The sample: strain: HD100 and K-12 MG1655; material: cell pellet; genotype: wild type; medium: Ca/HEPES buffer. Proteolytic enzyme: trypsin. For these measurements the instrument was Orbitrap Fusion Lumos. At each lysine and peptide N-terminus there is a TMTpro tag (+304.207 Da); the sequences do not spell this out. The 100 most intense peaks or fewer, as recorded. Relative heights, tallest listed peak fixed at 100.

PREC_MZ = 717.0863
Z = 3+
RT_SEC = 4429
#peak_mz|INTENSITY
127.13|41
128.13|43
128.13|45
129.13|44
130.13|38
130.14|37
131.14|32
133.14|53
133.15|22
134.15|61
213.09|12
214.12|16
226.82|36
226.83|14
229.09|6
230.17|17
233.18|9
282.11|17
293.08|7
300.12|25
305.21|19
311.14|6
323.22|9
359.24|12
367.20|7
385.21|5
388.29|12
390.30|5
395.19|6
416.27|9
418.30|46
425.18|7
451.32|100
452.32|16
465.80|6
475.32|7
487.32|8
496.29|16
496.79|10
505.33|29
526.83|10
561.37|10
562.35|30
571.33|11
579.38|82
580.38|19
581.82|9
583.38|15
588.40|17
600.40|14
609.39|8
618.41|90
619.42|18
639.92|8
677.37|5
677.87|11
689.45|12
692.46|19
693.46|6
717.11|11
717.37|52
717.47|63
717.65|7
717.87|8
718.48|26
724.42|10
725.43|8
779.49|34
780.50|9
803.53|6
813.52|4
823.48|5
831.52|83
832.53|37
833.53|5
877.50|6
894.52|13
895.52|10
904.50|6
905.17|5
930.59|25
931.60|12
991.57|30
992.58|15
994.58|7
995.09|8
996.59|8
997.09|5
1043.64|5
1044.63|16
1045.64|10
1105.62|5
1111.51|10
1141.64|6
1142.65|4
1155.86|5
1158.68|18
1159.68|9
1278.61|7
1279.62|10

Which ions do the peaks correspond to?
y1 +K at 451.32 | y2 +Q at 579.38 | y3 +L at 692.46 | y4 +S at 779.49 | y5 +D at 894.52 | y6 +P at 991.57 | y6²⁺ at 496.29 | y7 +N at 1105.62 | b1 +L at 418.30 | b2 +S at 505.33 | b3 +L at 618.41 | b5 +VN at 831.52 | b6 +V at 930.59 | b7 +N at 1044.63 | b8 +N at 1158.68 | y2-H2O at 561.37 | y2-NH3 at 562.35 | y5-NH3 at 877.50 | b2-H2O at 487.32 | b3-H2O at 600.40 | b8-NH3 at 1141.64 | a1 at 390.30 | a5 at 803.53 | internal-PD at 213.09 | internal-VN at 214.12 | internal-NN at 229.09 | internal-PDS-H2O at 282.11 | internal-PDS at 300.12 | cleaved tag at 305.21 | tag reporter at 127.13 | tag reporter at 128.13 | tag reporter at 128.13 | tag reporter at 129.13 | tag reporter at 130.13 | tag reporter at 130.14 | tag reporter at 131.14 | tag reporter at 133.14 | tag reporter at 133.15 | tag reporter at 134.15 | y1+i at 452.32 | y6²⁺+i at 496.79 | y2+i at 580.38 | b3+i at 619.42 | y3+i at 693.46 | y4+i at 780.50 | b5+i at 832.53 | b5+2i at 833.53 | y5+i at 895.52 | b6+i at 931.60 | y6+i at 992.58 | b7+i at 1045.64 | b8-NH3+i at 1142.65 | b8+i at 1159.68

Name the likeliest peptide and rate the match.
{"LSLVNVNNPDSLQK": "secure"}